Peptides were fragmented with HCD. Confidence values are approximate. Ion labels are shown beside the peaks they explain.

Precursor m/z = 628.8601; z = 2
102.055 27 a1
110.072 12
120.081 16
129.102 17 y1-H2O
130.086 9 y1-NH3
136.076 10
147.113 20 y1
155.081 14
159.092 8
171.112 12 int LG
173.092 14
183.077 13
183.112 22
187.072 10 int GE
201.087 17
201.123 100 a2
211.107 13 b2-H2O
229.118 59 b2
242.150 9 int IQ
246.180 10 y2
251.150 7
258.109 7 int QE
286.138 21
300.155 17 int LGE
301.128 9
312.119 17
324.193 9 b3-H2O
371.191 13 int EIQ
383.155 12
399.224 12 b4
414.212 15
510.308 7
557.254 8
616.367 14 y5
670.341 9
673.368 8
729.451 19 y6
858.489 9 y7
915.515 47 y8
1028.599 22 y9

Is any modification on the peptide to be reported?
None.

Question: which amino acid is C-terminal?
K = lysine.

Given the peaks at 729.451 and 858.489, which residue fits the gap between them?
A difference of 129.038 is observed; it matches glutamate (E), residue mass 129.043.

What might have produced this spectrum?
EVLGEIQEIVK
Reliability: firm, 99%

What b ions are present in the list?
b2 and b4.